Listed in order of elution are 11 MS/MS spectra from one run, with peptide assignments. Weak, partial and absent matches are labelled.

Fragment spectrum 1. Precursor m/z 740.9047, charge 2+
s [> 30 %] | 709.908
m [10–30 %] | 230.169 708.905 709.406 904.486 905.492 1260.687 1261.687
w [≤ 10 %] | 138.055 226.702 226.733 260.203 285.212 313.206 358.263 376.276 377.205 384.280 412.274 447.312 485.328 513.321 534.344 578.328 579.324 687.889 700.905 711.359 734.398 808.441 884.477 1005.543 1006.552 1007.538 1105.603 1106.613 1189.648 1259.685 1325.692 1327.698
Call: [+229.1629]-M[+15.9949]VTPGSESAK[+229.1629] (0.90)
Bonds covered: 6 of 9; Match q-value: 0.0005; Source protein: Fructose-bisphosphate aldolase 6, cytosolic (FBA6, Q9SJQ9); Residues: 228-237; Cleavage: one end was not made by the enzyme
Peak labels: 230.17 tag ion, 358.26 y1-H2O, 376.28 y1, 377.21 b1, 412.27 b2-CH4SO, 447.31 y2, 513.32 b3-CH4SO, 534.34 y3, 708.91 p-CH4SO 2+, 709.41 p-CH4SO 2+ isotope, 904.49 y7, 1005.54 y8

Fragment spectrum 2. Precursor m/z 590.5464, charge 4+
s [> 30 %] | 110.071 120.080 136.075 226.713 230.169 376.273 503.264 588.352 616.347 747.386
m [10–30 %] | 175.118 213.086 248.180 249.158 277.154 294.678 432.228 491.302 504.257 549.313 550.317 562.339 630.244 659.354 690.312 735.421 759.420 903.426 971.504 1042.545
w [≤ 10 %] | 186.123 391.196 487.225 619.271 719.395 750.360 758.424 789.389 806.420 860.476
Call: [+229.1629]-SDALMLSGESAM[+15.9949]GQFPDK[+229.1629] selected as M+1 (0.98)
Bonds covered: 9 of 17; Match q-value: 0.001
Peak labels: 120.08 Imm-F, 213.09 internal PD, 230.17 tag ion, 294.68 y3 2+, 376.27 y1, 432.23 b2, 491.30 y2, 503.26 b3, 588.35 y3, 616.35 b4, 719.40 a5, 735.42 y4, 747.39 b5, 860.48 b6

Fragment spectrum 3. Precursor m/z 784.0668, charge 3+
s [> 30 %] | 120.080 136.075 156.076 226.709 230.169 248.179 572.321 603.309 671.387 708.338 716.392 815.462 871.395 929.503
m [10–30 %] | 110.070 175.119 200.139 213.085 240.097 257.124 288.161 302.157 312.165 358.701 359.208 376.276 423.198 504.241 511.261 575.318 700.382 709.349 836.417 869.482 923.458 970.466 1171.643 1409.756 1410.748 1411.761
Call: [+229.1629]-C[+57.0215]NVLVNIEQQSPDIAQGVH (0.99)
Bonds covered: 10 of 18; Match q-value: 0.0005; Source protein: S-adenosylmethionine synthase 3 (METK3, Q9SJL8); Residues: 90-108; Cleavage: one end was not made by the enzyme
Peak labels: 110.07 Imm-H, 156.08 y1, 213.09 internal PD, 230.17 tag ion, 257.12 internal QQ, 312.17 y3, 423.20 y4-NH3, 504.24 b2, 511.26 y5, 575.32 a3, 603.31 b3, 716.39 b4, 815.46 b5, 836.42 y8, 923.46 y9, 929.50 b6

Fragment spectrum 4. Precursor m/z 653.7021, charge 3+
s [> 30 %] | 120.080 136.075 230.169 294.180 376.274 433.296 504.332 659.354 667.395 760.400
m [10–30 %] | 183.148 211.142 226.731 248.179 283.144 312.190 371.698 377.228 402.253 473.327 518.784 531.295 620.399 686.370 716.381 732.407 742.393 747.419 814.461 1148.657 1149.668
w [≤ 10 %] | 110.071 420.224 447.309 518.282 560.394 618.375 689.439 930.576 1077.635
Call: [+229.1629]-TAEQTPLTAFYAGK[+229.1629] selected as M+3 (0.99)
Bonds covered: 9 of 13; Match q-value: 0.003
Peak labels: 120.08 Imm-F, 136.08 Imm-Y, 183.15 internal PL-CO, 211.14 internal PL, 230.17 tag ion, 294.18 internal TPL-H2O, 312.19 internal TPL, 376.27 y1, 402.25 b2, 433.30 y2, 504.33 y3, 531.30 b3, 659.35 b4, 667.40 y4, 732.41 a5, 742.39 b5-H2O, 760.40 b5, 814.46 y5

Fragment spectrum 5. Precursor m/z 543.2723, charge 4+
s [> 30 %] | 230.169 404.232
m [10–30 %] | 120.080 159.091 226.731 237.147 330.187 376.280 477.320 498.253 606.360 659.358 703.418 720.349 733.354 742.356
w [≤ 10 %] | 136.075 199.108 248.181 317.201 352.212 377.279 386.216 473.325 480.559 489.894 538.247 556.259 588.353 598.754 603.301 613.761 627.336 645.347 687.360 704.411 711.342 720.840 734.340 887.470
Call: [+229.1629]-SSPWSELDGLQPETK[+229.1629] with a calcium ion in place of two protons (+37.947 Da) (unlocalised) (0.90)
Peak labels: 159.09 Imm-W, 230.17 tag ion, 317.20 b1, 352.21 y4 2+, 376.28 y1, 377.28 y1 isotope, 386.22 b2-H2O, 404.23 b2, 477.32 y2, 588.35 y3-H2O, 606.36 y3, 659.36 a4, 687.36 b4, 703.42 y4, 704.41 y4 isotope, 733.35 y11-H2O 2+, 742.36 y11 2+

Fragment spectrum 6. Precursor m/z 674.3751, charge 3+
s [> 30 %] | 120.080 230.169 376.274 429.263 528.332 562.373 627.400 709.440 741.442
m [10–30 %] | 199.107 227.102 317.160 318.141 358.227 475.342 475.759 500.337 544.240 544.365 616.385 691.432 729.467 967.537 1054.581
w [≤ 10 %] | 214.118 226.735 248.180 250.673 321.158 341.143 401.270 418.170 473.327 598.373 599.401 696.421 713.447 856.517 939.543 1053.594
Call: [+229.1629]-QAVVNPEN[-17.0265]TFFSVK[+229.1629] (0.70) / anything else (0.30)
Peak labels: 120.08 Imm-F, 199.11 internal PE-CO, 214.12 internal VN, 227.10 internal PE, 230.17 tag ion, 341.14 internal NPE, 358.23 b1, 376.27 y1, 401.27 a2, 429.26 b2, 475.34 y2, 500.34 a3, 528.33 b3, 544.37 y3-H2O, 562.37 y3, 599.40 a4, 627.40 b4, 691.43 y4-H2O, 709.44 y4, 713.45 a5, 741.44 b5, 939.54 y6-H2O, 967.54 b7, 1054.58 y7

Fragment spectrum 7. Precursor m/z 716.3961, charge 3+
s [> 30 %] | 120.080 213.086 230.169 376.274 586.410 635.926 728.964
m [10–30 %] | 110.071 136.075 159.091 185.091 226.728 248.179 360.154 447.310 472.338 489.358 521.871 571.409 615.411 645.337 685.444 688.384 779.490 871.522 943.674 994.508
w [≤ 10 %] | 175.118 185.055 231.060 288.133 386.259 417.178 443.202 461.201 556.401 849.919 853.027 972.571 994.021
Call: DDPDFTWEVVK[+229.1629]PLK[+229.1629] (0.99)
Bonds covered: 11 of 13; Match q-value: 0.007
Peak labels: 120.08 Imm-F, 159.09 Imm-W, 185.09 internal DP-CO, 213.09 internal DP, 230.17 tag ion, 231.06 b2, 288.13 internal TW, 360.15 internal PDF, 376.27 y1, 417.18 internal TWE, 461.20 internal PDFT, 472.34 y4 2+, 489.36 y2, 521.87 y5 2+, 556.40 internal VVK[+229.1629], 571.41 y6 2+, 586.41 y3, 635.93 y7 2+, 685.44 internal EVVK[+229.1629], 728.96 y8 2+, 779.49 y9 2+, 853.03 y10 2+, 943.67 y4

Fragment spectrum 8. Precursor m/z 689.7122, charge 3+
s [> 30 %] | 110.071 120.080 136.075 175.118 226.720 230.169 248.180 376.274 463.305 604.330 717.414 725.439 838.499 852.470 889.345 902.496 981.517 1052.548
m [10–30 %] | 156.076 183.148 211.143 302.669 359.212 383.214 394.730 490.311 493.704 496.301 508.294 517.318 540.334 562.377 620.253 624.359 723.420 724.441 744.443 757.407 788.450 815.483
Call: [+229.1629]-M[+15.9949]LNLANLAEEVQIAHR (0.99)
Bonds covered: 12 of 15; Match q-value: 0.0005; Cleavage: one end was not made by the enzyme
Peak labels: 110.07 Imm-H, 175.12 y1, 230.17 tag ion, 383.21 y3, 496.30 y4, 540.33 b3-CH4SO, 604.33 b3, 624.36 y5, 717.41 b4, 723.42 y6, 788.45 b5, 838.50 b6-CH4SO, 852.47 y7, 902.50 b6, 981.52 y8, 1052.55 y9

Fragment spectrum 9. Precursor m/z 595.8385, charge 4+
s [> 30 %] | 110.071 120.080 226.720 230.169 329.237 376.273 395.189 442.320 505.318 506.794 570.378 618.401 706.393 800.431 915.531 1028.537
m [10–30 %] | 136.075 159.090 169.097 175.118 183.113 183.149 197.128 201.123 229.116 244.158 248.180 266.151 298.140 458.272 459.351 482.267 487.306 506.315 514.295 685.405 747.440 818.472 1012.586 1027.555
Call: [+229.1629]-VLQN[+0.9840]DIDLLNPPAELEK[+229.1629] (0.95)
Bonds covered: 13 of 16; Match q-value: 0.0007
Peak labels: 169.10 internal PA, 201.12 internal DI-CO, 229.12 internal DI, 230.17 tag ion, 244.16 y2-H2O 2+, 266.15 internal PPA, 298.14 internal PAE, 329.24 b1, 376.27 y1, 395.19 internal PPAE, 442.32 b2, 458.27 y6 2+, 487.31 y2-H2O, 505.32 y2, 506.32 y2 isotope, 506.79 y7 2+, 570.38 b3, 618.40 y3, 685.41 b4, 747.44 y4, 800.43 b5, 818.47 y5, 915.53 y6, 1012.59 y7, 1028.54 b7

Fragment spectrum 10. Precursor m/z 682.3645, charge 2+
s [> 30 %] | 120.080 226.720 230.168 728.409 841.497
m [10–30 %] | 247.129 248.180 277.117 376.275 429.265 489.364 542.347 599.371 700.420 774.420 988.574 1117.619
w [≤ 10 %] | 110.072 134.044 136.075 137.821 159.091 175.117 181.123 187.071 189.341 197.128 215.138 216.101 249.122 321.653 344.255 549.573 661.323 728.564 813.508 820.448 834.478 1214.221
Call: [+229.1629]-AQLGEIFELD (0.99)
Bonds covered: 8 of 9; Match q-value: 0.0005; Source protein: Photosystem II CP47 reaction center protein (psbB, P56777); Residues: 424-433; Cleavage: one end was not made by the enzyme
Peak labels: 120.08 Imm-F, 134.04 y1, 187.07 internal GE, 230.17 tag ion, 247.13 y2, 249.12 internal FE-CO, 277.12 internal FE, 429.27 b2, 542.35 b3, 599.37 b4, 700.42 a5, 728.41 b5, 813.51 a6, 841.50 b6, 988.57 b7, 1117.62 b8

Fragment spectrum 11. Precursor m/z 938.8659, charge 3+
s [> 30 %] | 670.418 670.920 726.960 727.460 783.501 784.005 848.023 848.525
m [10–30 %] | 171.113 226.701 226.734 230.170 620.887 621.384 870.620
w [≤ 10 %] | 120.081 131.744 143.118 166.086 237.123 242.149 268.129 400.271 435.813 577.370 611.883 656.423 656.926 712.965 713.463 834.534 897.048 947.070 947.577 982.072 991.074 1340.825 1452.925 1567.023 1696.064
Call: [+229.1629]-GLIK[+229.1629]PGESVLIEPTSGNTGVGLAF (0.90)
Bonds covered: 11 of 23; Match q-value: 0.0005; Cleavage: one end was not made by the enzyme
Peak labels: 120.08 Imm-F, 166.09 y1, 230.17 tag ion, 237.12 y2, 242.15 internal GLA, 400.27 b2, 435.81 b4 2+, 577.37 b7 2+, 611.88 b8-H2O 2+, 620.89 b8 2+, 621.38 b8 2+ isotope, 670.42 b9 2+, 670.92 b9 2+ isotope, 726.96 b10 2+, 727.46 b10 2+ isotope, 783.50 b11 2+, 784.01 b11 2+ isotope, 848.02 b12 2+, 870.62 b4, 947.07 b14 2+, 947.58 b14 2+ isotope, 982.07 b15-NH3 2+, 1452.93 b10

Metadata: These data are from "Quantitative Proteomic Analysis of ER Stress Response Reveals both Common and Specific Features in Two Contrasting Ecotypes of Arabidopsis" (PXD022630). This sample is of Arabidopsis thaliana origin. Experimental condition: material: whole seedlings. Digest: trypsin. Instrument: Q Exactive (fragmentation by HCD).